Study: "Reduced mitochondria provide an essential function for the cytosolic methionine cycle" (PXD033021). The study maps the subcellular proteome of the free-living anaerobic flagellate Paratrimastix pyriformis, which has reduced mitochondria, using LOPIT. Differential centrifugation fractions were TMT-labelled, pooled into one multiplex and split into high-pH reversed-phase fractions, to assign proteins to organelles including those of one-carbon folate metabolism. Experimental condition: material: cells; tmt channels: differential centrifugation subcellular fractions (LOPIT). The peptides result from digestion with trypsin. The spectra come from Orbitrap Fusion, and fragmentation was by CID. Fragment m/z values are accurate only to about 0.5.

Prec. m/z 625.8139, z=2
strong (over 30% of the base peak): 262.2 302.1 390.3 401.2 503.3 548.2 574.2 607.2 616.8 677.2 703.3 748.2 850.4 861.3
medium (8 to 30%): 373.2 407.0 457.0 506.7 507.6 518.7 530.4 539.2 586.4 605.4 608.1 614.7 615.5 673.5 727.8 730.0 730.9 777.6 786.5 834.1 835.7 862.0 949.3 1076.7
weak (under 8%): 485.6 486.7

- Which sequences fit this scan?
  (+42.01)-MQVFEAIQSR
Posterior probability: 99%

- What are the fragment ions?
  262.2 → y(2)
302.1 → b(2)
373.2 → a(3) or y(3)-NH3
390.3 → y(3)
401.2 → b(3)
503.3 → y(4)
530.4 → y(9)-H2O^2 or b(4)-H2O
539.2 → y(9)^2
548.2 → b(4)
574.2 → y(5)
616.8 → precursor-H2O^2
677.2 → b(5)
703.3 → y(6)
748.2 → b(6)
850.4 → y(7)
861.3 → b(7)
949.3 → y(8)
1076.7 → b(9)

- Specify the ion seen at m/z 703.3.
  The annotation at m/z 703.3 is y(6), which stands for the last 6 residues (EAIQSR), charge 1+.

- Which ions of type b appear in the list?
  b2, b3, b4, b5, b6, b7 and b9.